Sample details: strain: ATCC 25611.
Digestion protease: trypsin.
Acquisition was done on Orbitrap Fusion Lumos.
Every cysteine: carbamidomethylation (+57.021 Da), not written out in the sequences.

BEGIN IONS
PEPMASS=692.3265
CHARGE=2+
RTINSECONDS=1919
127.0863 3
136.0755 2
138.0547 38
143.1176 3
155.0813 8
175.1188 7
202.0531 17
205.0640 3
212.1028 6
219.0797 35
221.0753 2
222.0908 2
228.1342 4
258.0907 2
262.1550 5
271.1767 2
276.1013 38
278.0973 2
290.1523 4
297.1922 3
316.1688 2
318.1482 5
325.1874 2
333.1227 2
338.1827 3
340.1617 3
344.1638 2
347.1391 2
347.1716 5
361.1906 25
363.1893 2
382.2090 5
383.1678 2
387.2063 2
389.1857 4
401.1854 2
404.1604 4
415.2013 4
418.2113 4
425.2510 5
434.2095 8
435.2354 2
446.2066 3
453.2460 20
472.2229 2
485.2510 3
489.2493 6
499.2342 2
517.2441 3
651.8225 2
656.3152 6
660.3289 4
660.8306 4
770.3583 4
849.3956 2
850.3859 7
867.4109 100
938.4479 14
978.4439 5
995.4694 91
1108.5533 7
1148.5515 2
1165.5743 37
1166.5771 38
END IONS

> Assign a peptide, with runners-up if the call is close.
AM(+15.99)GIGAPNGNFYR
Match confidence: 99%

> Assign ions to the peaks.
867.4109,y7+
995.4694,y9+
1166.5771,y11+ M+1
276.1013,b3+
1165.5743,y11+
219.0797,b2+
361.1906,a4+
453.2460,b6-CH4SO+
938.4479,y8+
155.0813,b2-CH4SO+
434.2095,y7++
1108.5533,y10+
850.3859,y7-NH3+
175.1188,y1+
489.2493,a6+
656.3152,y5+
212.1028,b3-CH4SO+
318.1482,int M(+15.99)GI
382.2090,b5-CH4SO+
978.4439,y9-NH3+
660.8306,precursor-CH4SO++ M+1
770.3583,y6+
228.1342,int GIG
389.1857,b4+
418.2113,a5+
660.3289,precursor-CH4SO++
338.1827,y2+
517.2441,b6+
340.1617,int GAPN
485.2510,y3+
446.2066,b5+
205.0640,int M(+15.99)G
1148.5515,y11-NH3+
258.0907,b3-H2O+
383.1678,int PNGN
136.0755,imm(Y)
499.2342,b6-H2O+
325.1874,b4-CH4SO+